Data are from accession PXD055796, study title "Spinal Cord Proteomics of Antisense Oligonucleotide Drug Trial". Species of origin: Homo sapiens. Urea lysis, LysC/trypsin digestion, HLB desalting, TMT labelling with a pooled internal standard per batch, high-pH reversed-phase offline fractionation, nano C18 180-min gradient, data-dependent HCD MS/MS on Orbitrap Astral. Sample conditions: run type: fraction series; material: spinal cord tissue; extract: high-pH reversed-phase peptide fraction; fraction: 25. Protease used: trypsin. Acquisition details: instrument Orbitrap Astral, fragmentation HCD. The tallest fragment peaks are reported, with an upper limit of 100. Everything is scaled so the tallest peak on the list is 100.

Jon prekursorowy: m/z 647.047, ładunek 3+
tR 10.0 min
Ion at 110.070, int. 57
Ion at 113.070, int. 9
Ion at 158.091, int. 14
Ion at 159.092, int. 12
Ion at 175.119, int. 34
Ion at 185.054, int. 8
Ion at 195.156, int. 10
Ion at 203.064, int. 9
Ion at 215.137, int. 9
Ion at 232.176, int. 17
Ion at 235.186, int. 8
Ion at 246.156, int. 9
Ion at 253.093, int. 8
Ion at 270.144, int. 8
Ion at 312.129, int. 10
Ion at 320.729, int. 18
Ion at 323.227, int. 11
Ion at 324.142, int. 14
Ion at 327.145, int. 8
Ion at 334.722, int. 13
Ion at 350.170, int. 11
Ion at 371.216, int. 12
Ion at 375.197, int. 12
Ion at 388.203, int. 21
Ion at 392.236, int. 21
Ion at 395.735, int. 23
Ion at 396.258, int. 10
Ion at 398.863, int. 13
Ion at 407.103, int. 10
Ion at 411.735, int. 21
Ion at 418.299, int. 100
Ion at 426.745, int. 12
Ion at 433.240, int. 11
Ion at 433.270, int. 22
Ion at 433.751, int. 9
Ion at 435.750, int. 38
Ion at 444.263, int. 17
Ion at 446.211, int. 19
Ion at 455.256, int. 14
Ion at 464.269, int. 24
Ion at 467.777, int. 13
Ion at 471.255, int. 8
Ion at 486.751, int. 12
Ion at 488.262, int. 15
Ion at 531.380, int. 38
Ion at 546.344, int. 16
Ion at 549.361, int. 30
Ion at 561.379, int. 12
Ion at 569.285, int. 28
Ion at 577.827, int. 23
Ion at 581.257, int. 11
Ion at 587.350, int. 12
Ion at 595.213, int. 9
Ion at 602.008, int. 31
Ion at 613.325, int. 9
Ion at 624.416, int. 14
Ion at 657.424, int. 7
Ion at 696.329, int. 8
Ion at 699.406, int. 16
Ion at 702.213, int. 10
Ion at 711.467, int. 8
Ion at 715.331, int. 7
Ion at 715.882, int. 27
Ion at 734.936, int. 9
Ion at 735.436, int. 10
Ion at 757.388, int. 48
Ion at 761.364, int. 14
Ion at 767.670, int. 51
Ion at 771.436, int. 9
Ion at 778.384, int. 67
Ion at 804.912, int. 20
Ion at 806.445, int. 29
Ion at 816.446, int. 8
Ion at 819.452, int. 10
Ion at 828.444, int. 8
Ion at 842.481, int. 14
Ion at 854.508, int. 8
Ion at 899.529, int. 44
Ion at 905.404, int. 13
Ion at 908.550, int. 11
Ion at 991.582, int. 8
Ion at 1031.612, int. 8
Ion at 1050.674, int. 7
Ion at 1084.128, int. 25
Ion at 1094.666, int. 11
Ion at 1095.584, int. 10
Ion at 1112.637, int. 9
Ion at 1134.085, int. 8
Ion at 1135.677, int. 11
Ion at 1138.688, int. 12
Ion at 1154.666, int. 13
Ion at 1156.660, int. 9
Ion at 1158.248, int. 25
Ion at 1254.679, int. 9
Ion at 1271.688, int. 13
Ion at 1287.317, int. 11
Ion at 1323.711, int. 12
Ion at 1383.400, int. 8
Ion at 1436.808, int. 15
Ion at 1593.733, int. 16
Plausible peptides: {"[TMTpro]-LLHDSGLNVVVLEAR": "secure"}
Mods: a TMTpro tag on the N-terminus | Formula: C80[13C]7H148N22[15N]2O25 | Calculated monoisotopic mass: 1938.1223 Da | Share of listed intensity explained: 31% | Cleavages seen: 12 of 14 | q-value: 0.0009 | Protein match: Amine oxidase [flavin-containing] B (MAOB, P27338) | Residues: 22-36 | Organism: Homo sapiens
Peak identities:
418.299,b(1)
110.070,imm. H
899.529,y(8)
531.380,b(2)
435.750,b(5)^2
175.119,y(1)
464.269,b(6)^2
577.827,b(8)^2
392.236,b(4)^2
455.256,b(6)-18^2
158.091,y(1)-17
1271.688,y(12)
334.722,b(3)^2
1154.666,b(8)
587.350,y(5)
426.745,b(5)-18^2
375.197,y(3)
246.156,y(2)
1156.660,y(11)
1254.679,y(12)-17
471.255,y(4)-17